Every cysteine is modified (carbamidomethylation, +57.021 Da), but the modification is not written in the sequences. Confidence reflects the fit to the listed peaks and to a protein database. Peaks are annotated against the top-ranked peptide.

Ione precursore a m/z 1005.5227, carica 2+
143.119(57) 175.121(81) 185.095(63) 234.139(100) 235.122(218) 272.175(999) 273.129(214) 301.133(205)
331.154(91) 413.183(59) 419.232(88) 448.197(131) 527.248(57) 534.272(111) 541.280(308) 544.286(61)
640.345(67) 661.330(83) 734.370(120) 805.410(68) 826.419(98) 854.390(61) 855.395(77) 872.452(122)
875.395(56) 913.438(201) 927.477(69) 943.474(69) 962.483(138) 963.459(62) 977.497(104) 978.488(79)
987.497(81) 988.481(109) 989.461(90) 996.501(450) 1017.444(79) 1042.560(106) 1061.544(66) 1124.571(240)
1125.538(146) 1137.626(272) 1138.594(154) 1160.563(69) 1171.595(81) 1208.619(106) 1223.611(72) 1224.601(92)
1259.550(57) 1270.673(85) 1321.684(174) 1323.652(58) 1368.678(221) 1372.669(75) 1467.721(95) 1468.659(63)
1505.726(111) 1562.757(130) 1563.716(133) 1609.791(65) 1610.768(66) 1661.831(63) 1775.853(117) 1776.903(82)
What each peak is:
175.12,y1
235.12,b2
331.15,b3-H2O
419.23,y3
872.45,y7
996.50,p-H2O^2
1042.56,y9
1171.60,y10
1270.67,y11
1661.83,y14
1775.85,y15
First choice: HPNDLYVEGLPENIPFR
Certainty: good, 95%
Other candidates: none close
Formula: C92H136N24O27 | Share of listed intensity explained: 19% | Cleavages seen: 8 of 16 | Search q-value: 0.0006 | Protein's organism: Homo sapiens | Measured neutral mass: 2009.031 Da | Specificity: one end was not made by the enzyme

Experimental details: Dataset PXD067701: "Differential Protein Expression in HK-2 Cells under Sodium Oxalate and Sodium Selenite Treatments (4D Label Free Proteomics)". Source organism: Homo sapiens. Conditions of this sample: strain: HK-2; material: cells; treatment: sodium oxalate. The peptides come from proteins digested with trypsin. Mass spectrometer Q Exactive, fragmentation HCD.